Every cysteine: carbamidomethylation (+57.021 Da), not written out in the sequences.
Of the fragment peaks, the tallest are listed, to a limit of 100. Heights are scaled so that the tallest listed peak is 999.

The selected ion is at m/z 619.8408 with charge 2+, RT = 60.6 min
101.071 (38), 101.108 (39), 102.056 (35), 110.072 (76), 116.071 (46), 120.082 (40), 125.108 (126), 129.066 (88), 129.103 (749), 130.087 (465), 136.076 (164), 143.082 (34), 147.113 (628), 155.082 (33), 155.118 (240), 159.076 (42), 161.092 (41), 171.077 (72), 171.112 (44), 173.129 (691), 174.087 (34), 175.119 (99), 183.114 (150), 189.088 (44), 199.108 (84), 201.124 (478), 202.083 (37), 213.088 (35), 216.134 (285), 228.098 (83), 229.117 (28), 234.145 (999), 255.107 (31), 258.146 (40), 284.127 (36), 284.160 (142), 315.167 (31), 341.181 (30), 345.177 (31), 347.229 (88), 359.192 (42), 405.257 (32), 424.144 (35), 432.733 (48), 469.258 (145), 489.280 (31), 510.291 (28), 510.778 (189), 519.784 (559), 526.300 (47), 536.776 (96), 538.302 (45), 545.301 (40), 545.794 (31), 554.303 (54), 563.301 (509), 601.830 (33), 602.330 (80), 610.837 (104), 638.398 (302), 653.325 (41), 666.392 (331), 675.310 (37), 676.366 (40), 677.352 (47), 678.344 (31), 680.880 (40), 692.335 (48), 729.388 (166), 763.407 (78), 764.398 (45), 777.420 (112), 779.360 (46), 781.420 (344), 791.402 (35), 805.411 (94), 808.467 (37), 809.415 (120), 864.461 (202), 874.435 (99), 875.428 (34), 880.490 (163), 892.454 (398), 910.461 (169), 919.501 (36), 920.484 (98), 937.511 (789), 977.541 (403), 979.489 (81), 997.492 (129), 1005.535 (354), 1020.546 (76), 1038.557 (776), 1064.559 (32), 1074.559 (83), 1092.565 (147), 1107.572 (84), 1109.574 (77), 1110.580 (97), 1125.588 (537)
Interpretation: LSTGVDRYISK
Reliability: 0.99
Modified residues: none
Chemical formula: C54H91N15O18
Theoretical neutral mass: 1237.6667 Da
Precursor mass error: +0.3 ppm
Explained intensity: 77%
Bond coverage: 10 of 10
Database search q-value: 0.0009
Organism: Bos taurus
Precursor neutral mass: 1237.667 Da
Peptide ends: one end was not made by the enzyme
Residues the ladder does not order: none
Peaks accounted for: 101.108 Imm-K, 129.103 y1-H2O, 130.087 y1-NH3, 136.076 Imm-Y, 147.113 y1, 159.076 internal TG, 161.092 internal ST-CO, 171.077 internal ST-H2O, 173.129 a2, 183.114 b2-H2O, 189.088 internal ST, 201.124 b2, 216.134 y2-H2O, 234.145 y2, 258.146 internal TGV, 284.160 b3-H2O, 341.181 b4-H2O, 345.177 internal STGV, 347.229 y3, 359.192 b4, 469.258 y8 2+, 510.291 y4, 510.778 y9-H2O 2+, 519.784 y9 2+, 563.301 y10 2+, 610.837 precursor-H2O 2+, 666.392 y5, 729.388 b7, 763.407 y6-H2O, 764.398 y6-NH3, 781.420 y6, 864.461 a8, 874.435 b8-H2O, 875.428 b8-NH3, 880.490 y7, 892.454 b8, 919.501 y8-H2O, 920.484 y8-NH3, 937.511 y8, 977.541 a9, 1005.535 b9, 1020.546 y9-H2O, 1038.557 y9, 1074.559 b10-H2O, 1092.565 b10, 1107.572 y10-H2O, 1125.588 y10

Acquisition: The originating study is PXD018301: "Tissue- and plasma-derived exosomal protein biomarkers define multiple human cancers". The study's record names Homo sapiens and Mus musculus. Proteins were cut into peptides with trypsin. These are HCD spectra.